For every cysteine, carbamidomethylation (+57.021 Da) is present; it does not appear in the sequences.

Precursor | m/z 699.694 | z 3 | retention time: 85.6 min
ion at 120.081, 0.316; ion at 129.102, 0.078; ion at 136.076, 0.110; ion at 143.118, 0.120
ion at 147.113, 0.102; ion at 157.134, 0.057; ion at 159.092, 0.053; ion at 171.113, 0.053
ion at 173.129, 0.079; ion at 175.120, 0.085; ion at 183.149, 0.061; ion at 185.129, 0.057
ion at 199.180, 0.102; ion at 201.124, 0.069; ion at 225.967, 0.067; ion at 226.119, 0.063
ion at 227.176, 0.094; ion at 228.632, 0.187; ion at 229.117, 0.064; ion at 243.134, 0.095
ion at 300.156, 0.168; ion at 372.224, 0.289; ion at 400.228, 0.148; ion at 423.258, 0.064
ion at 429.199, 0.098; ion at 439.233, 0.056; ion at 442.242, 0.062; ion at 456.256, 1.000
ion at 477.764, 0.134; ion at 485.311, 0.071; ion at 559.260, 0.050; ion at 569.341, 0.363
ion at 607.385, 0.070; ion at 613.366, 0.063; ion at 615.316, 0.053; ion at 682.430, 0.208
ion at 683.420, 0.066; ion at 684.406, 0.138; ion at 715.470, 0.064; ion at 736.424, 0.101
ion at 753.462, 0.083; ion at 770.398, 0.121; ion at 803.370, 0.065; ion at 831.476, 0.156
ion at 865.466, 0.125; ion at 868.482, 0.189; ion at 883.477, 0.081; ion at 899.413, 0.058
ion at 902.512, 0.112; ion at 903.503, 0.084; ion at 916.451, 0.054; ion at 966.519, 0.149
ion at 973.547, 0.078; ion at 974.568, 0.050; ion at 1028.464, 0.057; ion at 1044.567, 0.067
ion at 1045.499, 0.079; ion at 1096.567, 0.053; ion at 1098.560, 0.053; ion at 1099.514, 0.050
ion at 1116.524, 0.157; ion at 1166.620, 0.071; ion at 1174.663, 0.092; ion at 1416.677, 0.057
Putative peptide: DGNGSGTTLLEALDAILPPSR (probable)
Calculated mass: 2096.0750 Da | Backbone bonds with an ion: 9 of 20
Identified fragments: y1 (175.120) | y4 (456.256) | y4++ (228.632) | y5 (569.341) | y6 (682.430) | y7 (753.462) | y8 (868.482) | b10 (916.451) | b11 (1045.499) | b12 (1116.524) | y4-NH3 (439.233) | y7-NH3 (736.424) | b10-NH3 (899.413) | b11-NH3 (1028.464) | internal ALD (300.156) | internal EALD (429.199)

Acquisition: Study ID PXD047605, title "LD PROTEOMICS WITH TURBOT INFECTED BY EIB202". Sampled organism(s): Scophthalmus maximus. The sample: material: liver lipid droplets; time: 48 hours post-injection; treatment: PBS injection (control). Protein digestion was performed with trypsin. Run on Q Exactive HF, fragmented with HCD.